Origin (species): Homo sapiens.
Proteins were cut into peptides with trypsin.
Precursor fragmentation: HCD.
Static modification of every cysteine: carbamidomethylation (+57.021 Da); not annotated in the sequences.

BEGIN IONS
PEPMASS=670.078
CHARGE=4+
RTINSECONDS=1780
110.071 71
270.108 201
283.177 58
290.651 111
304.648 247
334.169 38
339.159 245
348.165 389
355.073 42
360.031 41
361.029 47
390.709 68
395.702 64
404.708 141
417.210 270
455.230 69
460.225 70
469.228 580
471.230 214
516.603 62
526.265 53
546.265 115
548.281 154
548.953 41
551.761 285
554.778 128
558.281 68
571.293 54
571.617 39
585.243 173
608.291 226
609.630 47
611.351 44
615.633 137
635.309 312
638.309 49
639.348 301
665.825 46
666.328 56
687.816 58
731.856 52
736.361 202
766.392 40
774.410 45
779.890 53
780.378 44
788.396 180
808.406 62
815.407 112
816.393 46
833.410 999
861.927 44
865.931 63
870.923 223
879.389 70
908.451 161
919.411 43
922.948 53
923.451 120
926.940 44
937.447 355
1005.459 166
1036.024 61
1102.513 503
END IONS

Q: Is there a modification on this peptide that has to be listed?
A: Modifications to report: none.

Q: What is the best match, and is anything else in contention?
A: DRGAAHSLEPGKENLPGDPTSNATSR
ID confidence: 99%
Alternatives: none

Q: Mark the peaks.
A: 110.071 -> immonium H, 270.108 -> internal PGD, 283.177 -> internal PGK, 304.648 -> b_6++, 339.159 -> b_7-H2O++, 348.165 -> b_7++, 395.702 -> b_8-H2O++, 404.708 -> b_8++, 417.210 -> y_8++, 460.225 -> b_9-H2O++, 469.228 -> b_9++, 471.230 -> b_5+, 526.265 -> internal PGKEN, 546.265 -> b_11++, 548.281 -> y_5+, 551.761 -> y_11++, 558.281 -> b_16+++, 608.291 -> b_6+, 615.633 -> b_18+++, 635.309 -> y_6+, 639.348 -> internal PGKENL, 665.825 -> precursor-NH3++++, 731.856 -> b_14++, 736.361 -> y_7+, 779.890 -> b_15-NH3++, 788.396 -> b_15++, 808.406 -> b_8+, 815.407 -> y_8-H2O+, 833.410 -> y_8+, 861.927 -> y_17-H2O++, 870.923 -> y_17++, 922.948 -> b_18++, 926.940 -> y_18-NH3++, 937.447 -> b_9+, 1005.459 -> y_10+, 1102.513 -> y_11+

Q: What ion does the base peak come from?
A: Peak at m/z 833.410, assigned y_8+: the last 8 residues (PTSNATSR), charge 1+.

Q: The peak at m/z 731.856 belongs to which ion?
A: m/z 731.856 represents b_14++, namely the first 14 residues (DRGAAHSLEPGKEN), charge 2+.

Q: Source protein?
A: Ephrin-B3 (EFNB3, Q15768), residues 189 to 214.